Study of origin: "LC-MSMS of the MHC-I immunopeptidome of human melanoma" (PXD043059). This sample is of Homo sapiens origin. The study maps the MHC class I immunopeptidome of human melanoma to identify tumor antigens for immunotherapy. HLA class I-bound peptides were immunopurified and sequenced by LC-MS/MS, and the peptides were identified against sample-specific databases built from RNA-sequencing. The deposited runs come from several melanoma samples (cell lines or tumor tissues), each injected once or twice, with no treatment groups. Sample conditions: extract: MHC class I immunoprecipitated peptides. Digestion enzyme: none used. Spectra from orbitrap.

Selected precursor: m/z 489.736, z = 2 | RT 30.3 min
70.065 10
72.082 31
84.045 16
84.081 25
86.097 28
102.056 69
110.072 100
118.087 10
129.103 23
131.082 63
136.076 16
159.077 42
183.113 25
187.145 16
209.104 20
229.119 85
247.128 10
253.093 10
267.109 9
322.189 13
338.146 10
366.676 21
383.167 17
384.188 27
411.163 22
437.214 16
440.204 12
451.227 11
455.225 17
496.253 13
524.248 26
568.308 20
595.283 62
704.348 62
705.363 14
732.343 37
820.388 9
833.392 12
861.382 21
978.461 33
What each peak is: 110.072: imm. H, 229.119: y_2-18, 102.056: imm. E, 131.082: a_2, 595.283: b_6, 704.348: a_7, 159.077: b_2, 732.343: b_7, 978.461: parent, 72.082: imm. V, 86.097: imm. L/I, 384.188: y_3, 524.248: b_5, 411.163: b_4, 366.676: b_7^2, 861.382: b_8, 568.308: y_5, 209.104: int. AH, 383.167: a_4, 455.225: y_4, 437.214: y_4-18, 84.045: imm. E-18, 705.363: y_6, 322.189: int. HLA, 496.253: a_5, 833.392: a_8, 451.227: int. LAHE, 247.128: y_2, 253.093: int. DH, 118.087: y_1, 338.146: int. AHE, 820.388: y_7, 267.109: int. HE
ID: SADHLAHEV
Conf.: confident
PTMs: none; Calculated monoisotopic mass: 977.4567 Da; Taxon: Homo sapiens; Precursor neutral mass: 977.457 Da